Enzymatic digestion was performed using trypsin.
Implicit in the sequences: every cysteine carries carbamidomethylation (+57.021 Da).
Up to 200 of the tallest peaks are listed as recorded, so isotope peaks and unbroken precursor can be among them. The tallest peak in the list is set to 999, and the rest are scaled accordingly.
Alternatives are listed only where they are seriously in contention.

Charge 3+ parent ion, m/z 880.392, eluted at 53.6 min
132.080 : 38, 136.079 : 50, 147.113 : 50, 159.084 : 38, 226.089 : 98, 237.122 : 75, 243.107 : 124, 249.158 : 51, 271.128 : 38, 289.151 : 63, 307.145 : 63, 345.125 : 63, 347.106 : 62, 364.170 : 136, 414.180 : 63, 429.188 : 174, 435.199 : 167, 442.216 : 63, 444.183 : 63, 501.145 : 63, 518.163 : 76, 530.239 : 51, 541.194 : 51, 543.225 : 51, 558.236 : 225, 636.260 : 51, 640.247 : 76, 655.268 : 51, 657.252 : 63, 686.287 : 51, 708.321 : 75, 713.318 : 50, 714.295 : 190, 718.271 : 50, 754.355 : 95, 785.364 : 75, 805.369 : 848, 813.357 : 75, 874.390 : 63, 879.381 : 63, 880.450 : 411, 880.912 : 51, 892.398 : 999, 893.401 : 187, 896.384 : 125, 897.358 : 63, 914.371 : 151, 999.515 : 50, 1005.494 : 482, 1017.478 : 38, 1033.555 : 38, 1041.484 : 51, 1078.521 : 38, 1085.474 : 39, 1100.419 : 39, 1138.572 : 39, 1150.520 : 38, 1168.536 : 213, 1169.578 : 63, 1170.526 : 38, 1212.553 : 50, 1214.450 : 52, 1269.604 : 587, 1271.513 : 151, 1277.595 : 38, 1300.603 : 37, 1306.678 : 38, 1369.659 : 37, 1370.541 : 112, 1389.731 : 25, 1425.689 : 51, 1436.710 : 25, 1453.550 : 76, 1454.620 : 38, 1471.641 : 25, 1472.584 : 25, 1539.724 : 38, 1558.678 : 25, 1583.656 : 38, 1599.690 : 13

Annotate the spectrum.
  147.113 y1 +K
  307.145 y2 +C
  364.170 y3 +G
  435.199 y4 +A
  708.321 y6 +CL
  805.369 y7 +P
  892.398 y8 +S
  1005.494 y9 +I
  1168.536 y10 +Y
  1269.604 y11 +T
  1425.689 y13 +GV
  713.318 y13²⁺
  1539.724 y14 +N
  1041.484 y19²⁺
  243.107 b2 +NQ
  429.188 b3 +W
  558.236 b4 +E
  655.268 b5 +P
  754.355 b6 +V
  914.371 b7 +C
  1100.419 b9 +GE
  1214.450 b10 +N
  1271.513 b11 +G
  1370.541 b12 +V
  1471.641 b13 +T
  1150.520 y10-H2O
  226.089 b2-NH3
  541.194 b4-NH3
  896.384 b7-H2O
  897.358 b7-NH3
  1454.620 b13-NH3
  530.239 a4
  874.390 p-H2O³⁺
  345.125 internal SPC
  347.106 internal CGE
  414.180 internal PVCG
  442.216 internal PCLA
  444.183 internal QWE
  543.225 internal PVCGE
  893.401 y8 13C

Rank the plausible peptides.
NQWEPVCGENGVTYISPCLAGCK
How sure: 99%

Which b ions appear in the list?
b2, b3, b4, b5, b6, b7, b9, b10, b11, b12 and b13.

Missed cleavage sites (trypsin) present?
No.

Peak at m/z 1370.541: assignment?
Assignment for m/z 1370.541: b12, i.e. the first 12 residues (NQWEPVCGENGV), charge 1+.